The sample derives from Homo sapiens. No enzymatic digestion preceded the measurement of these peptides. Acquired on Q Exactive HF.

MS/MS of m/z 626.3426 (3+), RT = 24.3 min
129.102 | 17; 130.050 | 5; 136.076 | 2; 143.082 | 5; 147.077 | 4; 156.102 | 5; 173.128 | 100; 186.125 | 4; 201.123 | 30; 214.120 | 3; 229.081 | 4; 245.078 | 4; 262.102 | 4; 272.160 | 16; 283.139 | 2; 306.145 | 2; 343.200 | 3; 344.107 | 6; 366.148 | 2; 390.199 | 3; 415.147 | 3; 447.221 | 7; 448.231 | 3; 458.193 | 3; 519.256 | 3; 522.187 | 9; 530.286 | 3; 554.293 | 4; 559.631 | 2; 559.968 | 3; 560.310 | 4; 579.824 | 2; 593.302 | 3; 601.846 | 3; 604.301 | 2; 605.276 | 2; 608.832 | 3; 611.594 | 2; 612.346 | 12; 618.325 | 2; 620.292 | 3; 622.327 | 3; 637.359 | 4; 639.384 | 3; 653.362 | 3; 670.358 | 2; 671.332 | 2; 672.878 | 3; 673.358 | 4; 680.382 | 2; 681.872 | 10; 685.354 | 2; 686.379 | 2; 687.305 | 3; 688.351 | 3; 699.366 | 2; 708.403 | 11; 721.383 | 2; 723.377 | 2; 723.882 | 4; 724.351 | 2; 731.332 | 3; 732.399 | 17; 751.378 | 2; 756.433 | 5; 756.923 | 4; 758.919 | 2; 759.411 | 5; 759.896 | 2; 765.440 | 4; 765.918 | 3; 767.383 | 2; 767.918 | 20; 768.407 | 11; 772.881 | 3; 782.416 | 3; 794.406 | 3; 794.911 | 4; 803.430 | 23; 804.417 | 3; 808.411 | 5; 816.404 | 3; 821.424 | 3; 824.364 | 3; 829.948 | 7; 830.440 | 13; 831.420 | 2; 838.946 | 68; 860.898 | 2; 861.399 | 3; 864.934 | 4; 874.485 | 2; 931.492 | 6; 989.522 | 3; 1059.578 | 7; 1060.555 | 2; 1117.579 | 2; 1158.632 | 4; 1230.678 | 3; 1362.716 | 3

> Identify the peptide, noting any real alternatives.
{"SIAAATGFVKKDQLGKNE": "99%"}

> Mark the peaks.
y1-18	130.050
internal AA	143.082
a2	173.128
internal GK	186.125
b2	201.123
internal AAA	214.120
y2-17	245.078
y2	262.102
b3	272.160
internal TGF	306.145
b4	343.200
y3	390.199
y4	447.221
y9(2+)	530.286
b7-18	554.293
y5	560.310
y10(2+)	579.824
y11(2+)	653.362
y6-18	670.358
y6-17	671.332
y12-18(2+)	672.878
y12-17(2+)	673.358
y12(2+)	681.872
y6	688.351
y13-18(2+)	723.377
y13-17(2+)	723.882
y13(2+)	732.399
y14-18(2+)	758.919
y14-17(2+)	759.411
y14(2+)	767.918
y15-17(2+)	794.911
y15(2+)	803.430
y16-18(2+)	829.948
y16-17(2+)	830.440
y16(2+)	838.946
y8	931.492
y9	1059.578
y10	1158.632
y12	1362.716